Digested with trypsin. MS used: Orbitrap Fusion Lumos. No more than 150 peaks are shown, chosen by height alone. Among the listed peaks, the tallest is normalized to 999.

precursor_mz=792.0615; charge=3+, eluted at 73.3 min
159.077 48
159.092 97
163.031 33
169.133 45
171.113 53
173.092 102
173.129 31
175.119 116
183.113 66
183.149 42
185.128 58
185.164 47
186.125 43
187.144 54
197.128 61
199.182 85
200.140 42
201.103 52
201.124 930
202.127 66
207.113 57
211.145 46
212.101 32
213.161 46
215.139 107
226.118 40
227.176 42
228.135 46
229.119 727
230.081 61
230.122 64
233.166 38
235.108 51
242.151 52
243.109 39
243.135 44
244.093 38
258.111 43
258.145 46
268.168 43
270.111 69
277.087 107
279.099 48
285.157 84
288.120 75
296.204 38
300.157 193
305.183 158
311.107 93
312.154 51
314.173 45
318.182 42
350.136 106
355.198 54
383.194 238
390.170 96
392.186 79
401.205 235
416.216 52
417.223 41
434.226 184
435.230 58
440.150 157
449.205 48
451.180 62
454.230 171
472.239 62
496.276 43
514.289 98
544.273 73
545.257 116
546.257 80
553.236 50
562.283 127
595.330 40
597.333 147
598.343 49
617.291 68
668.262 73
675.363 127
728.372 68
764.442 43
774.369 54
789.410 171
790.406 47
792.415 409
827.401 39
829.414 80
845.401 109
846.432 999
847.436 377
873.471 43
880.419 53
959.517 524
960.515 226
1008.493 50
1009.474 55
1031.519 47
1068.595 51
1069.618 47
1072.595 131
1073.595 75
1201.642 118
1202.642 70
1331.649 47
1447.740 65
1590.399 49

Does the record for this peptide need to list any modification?
Yes: oxidation on M10.

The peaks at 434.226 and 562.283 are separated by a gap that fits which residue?
The gap comes to 128.057. The residue that fits is glutamine (Q), residue mass 128.059.

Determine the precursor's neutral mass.
2373.163 Da, i.e. (m/z − 1.00728) × 3.

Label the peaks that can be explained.
305.183 [y3], 434.226 [y4], 562.283 [y5], 675.363 [y6], 789.410 [y7], 846.432 [y8], 959.517 [y9], 1072.595 [y10], 1201.642 [y11], 229.119 [b2], 300.157 [b3], 401.205 [b4], 472.239 [b5], 416.216 [y4-H2O], 544.273 [y5-H2O], 545.257 [y5-NH3], 829.414 [y8-NH3], 1331.649 [y12-NH3], 1447.740 [y13-CH4SO], 383.194 [b4-H2O], 454.230 [b5-H2O], 617.291 [b6-H2O], 845.401 [b8-H2O], 201.124 [a2], 159.077 [int GT], 171.113 [int LG], 173.092 [int AT], 185.128 [int LA], 199.182 [int LL-CO], 200.140 [int NL-CO], 207.113 [int AY-CO], 215.139 [int EL-CO], 227.176 [int LL], 228.135 [int NL], 235.108 [int AY], 242.151 [int LQ], 243.135 [int EL], 258.111 [int QE], 270.111 [int EGT-H2O], 277.087 [int M[Oxidation]E], 279.099 [int YD], 285.157 [int LGN], 288.120 [int EGT], 311.107 [int YM[Oxidation]], 350.136 [int AYD], 390.170 [int M[Oxidation]EL], 440.150 [int YM[Oxidation]E], 451.180 [int TAYD], 553.236 [int IYM[Oxidation]E], 202.127 [a2 M+1], 230.122 [b2 M+1], 435.230 [y4 M+1], 546.257 [y5-NH3 M+1], 790.406 [y7 M+1], 847.436 [y8 M+1], 960.515 [y9 M+1], 1073.595 [y10 M+1], 1202.642 [y11 M+1]

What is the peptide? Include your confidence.
DLATAYDIYM[Oxidation]ELLGNLQEGTK
Conf.: 0.90

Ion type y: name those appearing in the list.
y3, y4, y5, y6, y7, y8, y9, y10 and y11.

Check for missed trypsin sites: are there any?
Missed cleavages: none.

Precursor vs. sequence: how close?
Compared with the calculated m/z (792.0543), the error amounts to +9.1 ppm.

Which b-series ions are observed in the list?
b2, b3, b4 and b5.